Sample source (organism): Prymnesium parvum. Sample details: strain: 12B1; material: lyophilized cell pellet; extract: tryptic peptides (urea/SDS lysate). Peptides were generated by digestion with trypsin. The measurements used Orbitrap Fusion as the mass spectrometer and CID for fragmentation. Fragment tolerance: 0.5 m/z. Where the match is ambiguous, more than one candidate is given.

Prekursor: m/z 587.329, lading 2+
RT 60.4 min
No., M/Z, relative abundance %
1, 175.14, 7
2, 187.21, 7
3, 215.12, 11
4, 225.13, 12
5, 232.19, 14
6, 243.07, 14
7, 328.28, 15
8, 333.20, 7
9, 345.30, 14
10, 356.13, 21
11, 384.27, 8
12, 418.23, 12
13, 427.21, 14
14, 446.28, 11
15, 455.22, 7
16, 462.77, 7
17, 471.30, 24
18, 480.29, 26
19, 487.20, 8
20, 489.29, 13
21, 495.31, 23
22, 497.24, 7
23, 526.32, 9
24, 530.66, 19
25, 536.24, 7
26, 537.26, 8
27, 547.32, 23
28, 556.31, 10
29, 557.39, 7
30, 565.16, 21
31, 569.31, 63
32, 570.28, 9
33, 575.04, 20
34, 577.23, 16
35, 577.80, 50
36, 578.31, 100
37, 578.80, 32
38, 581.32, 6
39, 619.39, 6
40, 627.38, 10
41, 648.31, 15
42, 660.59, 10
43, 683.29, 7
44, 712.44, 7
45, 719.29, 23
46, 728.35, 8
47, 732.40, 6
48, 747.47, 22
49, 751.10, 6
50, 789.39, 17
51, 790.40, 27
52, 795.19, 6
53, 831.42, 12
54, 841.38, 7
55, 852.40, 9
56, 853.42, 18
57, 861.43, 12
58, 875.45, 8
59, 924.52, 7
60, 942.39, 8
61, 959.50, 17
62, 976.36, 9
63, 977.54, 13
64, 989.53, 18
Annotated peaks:
y1 +R	175.14
y2 +G	232.19
y3 +L	345.30
y4 +T	446.28
y5 +T	547.32
y7 +SL	747.47
y8 +Q	875.45
y9 +N	989.53
y9 2+	495.31
b4	427.21
b6 +SL	627.38
b7 +T	728.35
b9 +TL	942.39
y2-NH3	215.12
b5-NH3	497.24
b9-H2O	924.52
prec-H2O 2+	578.31
Peptide call: AINQSLTTLGR
Assignment confidence: 0.99
Modified residues: none
Theoretical neutral mass: 1172.6513 Da
Backbone bonds with an ion: 8 of 10
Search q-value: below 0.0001
Species: Prymnesium parvum
Neutral mass: 1172.643 Da